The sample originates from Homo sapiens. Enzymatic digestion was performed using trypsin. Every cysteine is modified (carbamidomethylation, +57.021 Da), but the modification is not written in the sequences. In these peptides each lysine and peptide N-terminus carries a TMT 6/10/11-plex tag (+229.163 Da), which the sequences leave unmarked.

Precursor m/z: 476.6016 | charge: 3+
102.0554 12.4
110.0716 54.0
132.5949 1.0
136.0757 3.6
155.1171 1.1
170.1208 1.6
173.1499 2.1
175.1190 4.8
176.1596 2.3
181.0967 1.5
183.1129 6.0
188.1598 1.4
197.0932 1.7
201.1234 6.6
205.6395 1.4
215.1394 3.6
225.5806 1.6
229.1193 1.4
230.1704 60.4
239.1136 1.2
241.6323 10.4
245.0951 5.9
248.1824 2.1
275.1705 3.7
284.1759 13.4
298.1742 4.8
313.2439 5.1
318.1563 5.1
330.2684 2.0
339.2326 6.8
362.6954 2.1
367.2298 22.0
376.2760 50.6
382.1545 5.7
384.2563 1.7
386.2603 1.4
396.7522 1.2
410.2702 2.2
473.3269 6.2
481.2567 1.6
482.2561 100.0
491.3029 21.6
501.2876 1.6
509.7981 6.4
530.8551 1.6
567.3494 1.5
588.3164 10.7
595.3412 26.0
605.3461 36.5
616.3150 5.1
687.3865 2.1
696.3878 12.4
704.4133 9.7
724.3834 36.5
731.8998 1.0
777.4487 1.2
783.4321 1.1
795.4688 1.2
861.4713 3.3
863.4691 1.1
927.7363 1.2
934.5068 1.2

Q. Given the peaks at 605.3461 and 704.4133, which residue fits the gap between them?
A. A gap of 99.0672 fits valine (V), residue mass 99.0684.

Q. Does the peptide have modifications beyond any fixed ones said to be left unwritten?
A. No modifications to list.

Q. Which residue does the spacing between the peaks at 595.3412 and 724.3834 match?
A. A difference of 129.0422 is observed; it matches glutamate (E), residue mass 129.0426.

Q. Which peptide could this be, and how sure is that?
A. HDLEVNDK - 0.99

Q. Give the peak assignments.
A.
- 102.0554: immonium E
- 110.0716: immonium H
- 201.1234: DL-CO internal
- 229.1193: DL internal
- 230.1704: intact tag
- 241.6323: b2++
- 298.1742: b3++
- 339.2326: a1
- 362.6954: b4++
- 367.2298: b1
- 376.2760: y1
- 482.2561: b2
- 491.3029: y2
- 567.3494: a3
- 588.3164: y3-NH3
- 595.3412: b3
- 605.3461: y3
- 687.3865: y4-NH3
- 696.3878: a4
- 704.4133: y4
- 724.3834: b4

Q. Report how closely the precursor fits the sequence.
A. The computed m/z is 476.6013; the error is therefore +0.5 ppm.